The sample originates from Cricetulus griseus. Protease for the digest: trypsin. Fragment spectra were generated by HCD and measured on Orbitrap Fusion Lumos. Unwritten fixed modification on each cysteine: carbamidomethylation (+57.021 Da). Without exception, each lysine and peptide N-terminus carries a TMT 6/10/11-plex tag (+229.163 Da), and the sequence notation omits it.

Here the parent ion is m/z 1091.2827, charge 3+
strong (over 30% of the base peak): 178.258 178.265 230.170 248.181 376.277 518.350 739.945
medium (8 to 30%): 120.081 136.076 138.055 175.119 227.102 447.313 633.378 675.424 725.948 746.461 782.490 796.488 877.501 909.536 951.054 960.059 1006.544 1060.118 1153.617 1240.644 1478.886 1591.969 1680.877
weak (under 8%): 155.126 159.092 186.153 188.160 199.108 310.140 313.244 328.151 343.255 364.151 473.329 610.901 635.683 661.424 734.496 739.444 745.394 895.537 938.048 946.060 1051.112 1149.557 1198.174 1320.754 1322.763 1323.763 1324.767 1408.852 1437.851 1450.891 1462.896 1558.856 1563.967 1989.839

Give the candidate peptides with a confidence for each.
FKKEEEIPETISFEMLDAAK
How sure: 0.99

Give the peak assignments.
y1 +K (376.277), y2 +A (447.313), y3 +A (518.350), y4 +D (633.378), y5 +L (746.461), y6 +M (877.501), y7 +E (1006.544), y8 +F (1153.617), y9 +S (1240.644), y13 (1680.877), b2 +FK (734.496), b4++ +KE (610.901), b5++ +E (675.424), b6 +E (1478.886), b6++ (739.945), b7 +I (1591.969), b7++ (796.488), b9++ +PE (909.536), b10++ +T (960.059), b12++ +IS (1060.118), b14++ +FE (1198.174), b10-H2O++ (951.054), b12-H2O++ (1051.112), a6 (1450.891), a7 (1563.967), PE-CO internal (199.108), PE internal (227.102), PET-H2O internal (310.140), PET internal (328.151), SFE internal (364.151), KEEE internal (745.394), immonium F (120.081), cleaved tag (230.170)

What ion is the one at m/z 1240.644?
At m/z 1240.644: y9, corresponding to the last 9 residues (SFEMLDAAK), charge 1+.

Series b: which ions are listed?
b2, b4, b5, b6, b7, b9, b10, b12 and b14.